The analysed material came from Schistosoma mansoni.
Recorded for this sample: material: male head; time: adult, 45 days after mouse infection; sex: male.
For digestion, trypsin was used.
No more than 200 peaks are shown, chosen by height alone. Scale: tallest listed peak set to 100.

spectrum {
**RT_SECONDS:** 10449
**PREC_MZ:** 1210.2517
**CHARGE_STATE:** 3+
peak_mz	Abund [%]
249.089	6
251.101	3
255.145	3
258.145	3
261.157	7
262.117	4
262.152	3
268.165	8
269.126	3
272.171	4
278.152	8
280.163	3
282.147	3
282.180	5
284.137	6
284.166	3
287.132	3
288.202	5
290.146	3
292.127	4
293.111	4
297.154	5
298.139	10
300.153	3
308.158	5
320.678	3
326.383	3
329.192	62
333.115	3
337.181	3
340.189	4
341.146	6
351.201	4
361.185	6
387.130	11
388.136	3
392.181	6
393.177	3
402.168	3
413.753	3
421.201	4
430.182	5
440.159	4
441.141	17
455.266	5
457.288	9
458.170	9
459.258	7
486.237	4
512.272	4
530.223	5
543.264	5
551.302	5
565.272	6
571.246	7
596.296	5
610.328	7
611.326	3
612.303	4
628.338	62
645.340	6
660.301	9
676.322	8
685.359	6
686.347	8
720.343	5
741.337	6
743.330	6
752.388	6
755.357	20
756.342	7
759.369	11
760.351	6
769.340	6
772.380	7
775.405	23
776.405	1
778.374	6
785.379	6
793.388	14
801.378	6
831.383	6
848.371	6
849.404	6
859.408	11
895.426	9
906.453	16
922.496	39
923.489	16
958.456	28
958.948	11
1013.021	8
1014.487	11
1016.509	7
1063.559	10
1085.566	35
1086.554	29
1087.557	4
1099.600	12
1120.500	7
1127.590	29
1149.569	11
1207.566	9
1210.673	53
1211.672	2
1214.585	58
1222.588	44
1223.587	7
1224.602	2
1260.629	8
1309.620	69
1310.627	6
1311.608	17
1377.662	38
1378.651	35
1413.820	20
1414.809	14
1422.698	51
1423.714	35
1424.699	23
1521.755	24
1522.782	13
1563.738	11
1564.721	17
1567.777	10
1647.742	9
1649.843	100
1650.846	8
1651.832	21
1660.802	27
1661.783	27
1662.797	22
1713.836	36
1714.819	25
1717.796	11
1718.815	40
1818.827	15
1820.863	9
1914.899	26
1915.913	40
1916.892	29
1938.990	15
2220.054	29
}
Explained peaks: 329.192 -> y3 +PGR, 457.288 -> y4 +K, 922.496 -> y8, 1085.566 -> y9 +Y, 1214.585 -> y10 +E, 1377.662 -> y11 +Y, 1563.738 -> y12 +W, 1660.802 -> y13 +P, 1717.796 -> y14 +G, 859.408 -> y14++, 1818.827 -> y15 +T, 1915.913 -> y16 +P, 958.456 -> y16++, 249.089 -> b2 +M(ox)T, 772.380 -> b8, 1014.487 -> b10 +EL, 1127.590 -> b11 +I, 685.359 -> b13++ +LE, 1713.836 -> b17, 611.326 -> b7-CH4SO, 755.357 -> b8-NH3, 1649.843 -> b17-CH4SO, 1718.815 -> b32-H2O++, 258.145 -> int TGV, 1650.846 -> b17-CH4SO iso1
Candidates, best first:
1. M(ox)TGVGGRPELILEAASDPTGPWYEYGFNFKPGR [very strong, 98%]
Monoisotopic mass: 3627.7457 Da
Backbone bonds with an ion: 16 of 32
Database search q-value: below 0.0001
Protein match: Lipase maturation factor (A0A3Q0KDM3)
Position in protein: 437-469
Organism: Schistosoma mansoni
Observed mass: 3627.733 Da
Residues the ladder does not order: M1-T2, G3-P8, E9-L10, L12-E13, A14-D17, G26-F29, P31-R33